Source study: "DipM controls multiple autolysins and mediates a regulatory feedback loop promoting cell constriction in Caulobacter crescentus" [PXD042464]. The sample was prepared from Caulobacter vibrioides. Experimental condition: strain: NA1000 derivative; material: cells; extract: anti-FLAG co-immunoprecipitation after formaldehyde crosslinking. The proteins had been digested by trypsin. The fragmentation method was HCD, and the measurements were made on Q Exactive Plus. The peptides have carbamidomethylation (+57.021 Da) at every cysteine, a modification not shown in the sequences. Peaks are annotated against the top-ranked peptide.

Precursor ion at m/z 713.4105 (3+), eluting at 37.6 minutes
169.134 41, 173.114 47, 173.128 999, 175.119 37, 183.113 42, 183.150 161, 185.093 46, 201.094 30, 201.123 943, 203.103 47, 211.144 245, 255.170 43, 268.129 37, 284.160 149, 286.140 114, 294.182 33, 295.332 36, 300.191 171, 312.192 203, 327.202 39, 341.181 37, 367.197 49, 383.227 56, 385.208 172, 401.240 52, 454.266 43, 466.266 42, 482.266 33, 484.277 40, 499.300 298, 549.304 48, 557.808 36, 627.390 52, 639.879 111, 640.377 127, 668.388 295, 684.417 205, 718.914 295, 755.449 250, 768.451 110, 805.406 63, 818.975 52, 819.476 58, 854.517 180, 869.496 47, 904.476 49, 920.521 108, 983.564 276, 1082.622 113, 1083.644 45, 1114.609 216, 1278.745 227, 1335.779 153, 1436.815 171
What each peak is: 175.119 is y1, 499.300 is y4, 627.390 is y5, 684.417 is y6, 755.449 is y7, 854.517 is y8, 983.564 is y9, 1082.622 is y10, 1278.745 is y12, 639.879 is y12++, 1335.779 is y13, 668.388 is y13++, 1436.815 is y14, 718.914 is y14++, 768.451 is y15++, 818.975 is y16++, 869.496 is y17++, 201.123 is b2, 300.191 is b3, 401.240 is b4, 482.266 is y4-NH3, 183.113 is b2-H2O, 383.227 is b4-H2O, 484.277 is b5-H2O, 173.128 is a2, 185.093 is internal-TT-H2O, 203.103 is internal-TT, 640.377 is y12++ M+1, 819.476 is y16++ M+1
Best candidate: TVVTTTVTGPVVEVAGKPQVR
Confidence: high, 99%
Elemental formula: C94H164N26O30; Calculated mass: 2137.2107 Da; Cleavages seen: 16 of 20; Precursor neutral mass: 2137.210 Da